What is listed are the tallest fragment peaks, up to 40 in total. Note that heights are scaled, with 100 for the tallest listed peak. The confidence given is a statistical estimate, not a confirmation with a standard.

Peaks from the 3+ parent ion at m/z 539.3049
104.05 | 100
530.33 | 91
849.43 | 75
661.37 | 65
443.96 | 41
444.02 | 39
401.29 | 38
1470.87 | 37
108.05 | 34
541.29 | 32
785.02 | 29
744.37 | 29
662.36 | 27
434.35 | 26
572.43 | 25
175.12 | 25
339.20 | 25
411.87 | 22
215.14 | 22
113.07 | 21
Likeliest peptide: TPIQTIIGMMELLR, 90%
Modifications: none; Monoisotopic mass: 1614.8837 Da; Precursor error: +5.7 ppm; Share of listed intensity explained: 59%; Cleavages seen: 6 of 13; Order taken from the database: T1-T5, G8-M9
Identified fragments: 104.05 [M immonium]; 175.12 [y1+]; 215.14 [int TI]; 339.20 [int PIQ]; 401.29 [y3+]; 530.33 [y4+]; 541.29 [b5+]; 661.37 [y5+]; 849.43 [y7+]

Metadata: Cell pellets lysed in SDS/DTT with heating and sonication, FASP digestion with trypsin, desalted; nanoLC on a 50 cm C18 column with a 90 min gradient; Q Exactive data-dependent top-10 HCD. Sample details: material: cell pellet. Digestion enzyme: trypsin. Tandem mass spectra were obtained on Q Exactive.